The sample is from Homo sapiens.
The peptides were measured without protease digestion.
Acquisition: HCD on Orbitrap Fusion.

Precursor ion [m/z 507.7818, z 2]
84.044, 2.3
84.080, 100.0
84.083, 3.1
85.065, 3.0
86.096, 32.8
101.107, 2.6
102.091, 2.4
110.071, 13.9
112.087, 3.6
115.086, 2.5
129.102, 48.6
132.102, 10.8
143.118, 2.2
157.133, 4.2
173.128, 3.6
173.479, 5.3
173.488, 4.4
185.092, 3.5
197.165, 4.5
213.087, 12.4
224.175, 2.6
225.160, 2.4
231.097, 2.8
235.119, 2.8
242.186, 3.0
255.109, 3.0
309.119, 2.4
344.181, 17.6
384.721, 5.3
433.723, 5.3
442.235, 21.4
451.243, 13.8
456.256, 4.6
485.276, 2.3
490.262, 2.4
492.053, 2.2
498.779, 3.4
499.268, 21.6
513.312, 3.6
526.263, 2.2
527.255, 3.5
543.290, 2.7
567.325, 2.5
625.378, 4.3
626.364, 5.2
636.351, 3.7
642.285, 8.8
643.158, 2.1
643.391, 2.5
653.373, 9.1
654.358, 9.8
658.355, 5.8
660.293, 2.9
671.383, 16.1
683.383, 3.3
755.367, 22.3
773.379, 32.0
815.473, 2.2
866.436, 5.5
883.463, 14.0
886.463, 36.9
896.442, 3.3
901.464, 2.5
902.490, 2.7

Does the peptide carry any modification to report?
Nope.

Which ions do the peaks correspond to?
{"Imm-K-17": 84.080, "Imm-L/I": 86.096, "a1": 101.107, "Imm-R-17": 112.087, "y1": 132.102, "int(SP)": 185.092, "int(PD)": 213.087, "b2-18": 224.175, "b2-17": 225.160, "b2": 242.186, "y3": 344.181, "b7^2": 384.721, "b8-17^2": 433.723, "b8^2": 442.235, "int(LDRA)": 456.256, "prec-18^2": 498.779, "prec-17^2": 499.268, "b4": 513.312, "b5-17": 567.325, "a6": 643.391, "b6-18": 653.373, "b6-17": 654.358, "y6": 658.355, "b6": 671.383, "y7-18": 755.367, "y7": 773.379, "b8-17": 866.436, "b8": 883.463, "y8": 886.463}

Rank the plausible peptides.
1. KLDRASPDL (0.99)

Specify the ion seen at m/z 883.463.
m/z 883.463 is due to b8, that is, the first 8 residues (KLDRASPD), charge 1+.

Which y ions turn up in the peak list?
y1, y3, y6, y7 and y8.

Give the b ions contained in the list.
b2, b4, b6, b7 and b8.